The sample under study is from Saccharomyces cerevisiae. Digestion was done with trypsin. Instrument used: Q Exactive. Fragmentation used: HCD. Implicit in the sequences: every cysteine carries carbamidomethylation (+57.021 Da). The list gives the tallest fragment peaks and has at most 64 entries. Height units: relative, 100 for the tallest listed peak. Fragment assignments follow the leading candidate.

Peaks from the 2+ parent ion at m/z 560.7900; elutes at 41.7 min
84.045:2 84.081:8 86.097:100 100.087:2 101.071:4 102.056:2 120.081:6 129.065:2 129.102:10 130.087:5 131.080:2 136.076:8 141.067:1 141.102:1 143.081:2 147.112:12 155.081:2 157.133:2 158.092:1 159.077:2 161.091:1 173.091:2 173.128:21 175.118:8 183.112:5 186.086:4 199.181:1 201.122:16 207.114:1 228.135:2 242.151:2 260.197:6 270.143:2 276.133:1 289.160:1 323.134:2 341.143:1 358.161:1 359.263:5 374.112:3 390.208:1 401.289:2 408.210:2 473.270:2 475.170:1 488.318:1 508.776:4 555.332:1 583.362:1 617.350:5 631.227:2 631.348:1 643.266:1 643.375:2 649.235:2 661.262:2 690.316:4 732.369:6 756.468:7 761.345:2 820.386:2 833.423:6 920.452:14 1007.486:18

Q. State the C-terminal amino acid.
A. Lysine [K].

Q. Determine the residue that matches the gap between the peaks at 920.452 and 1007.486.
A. The gap amounts to 87.034; the matching residue is serine (S) at residue mass 87.032.

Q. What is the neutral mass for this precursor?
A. Mass (neutral) 1119.565 Da, computed as (m/z − 1.00728) × 2.

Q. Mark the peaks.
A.
  147.112 y1
  260.197 y2
  359.263 y3
  617.350 y5
  732.369 y6
  833.423 y7
  920.452 y8
  1007.486 y9
  201.122 b2
  129.102 y1-18
  130.087 y1-17
  408.210 y7-18^2
  183.112 b2-18
  270.143 b3-18
  173.128 a2
  358.161 internal-EEV
  84.045 imm. E-18
  84.081 imm. K-17
  86.097 imm. L/I
  102.056 imm. E

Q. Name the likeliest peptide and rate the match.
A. ISSTDEEVLK, 99%

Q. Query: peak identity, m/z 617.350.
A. m/z 617.350 is y5: the last 5 residues (EEVLK), charge 1+.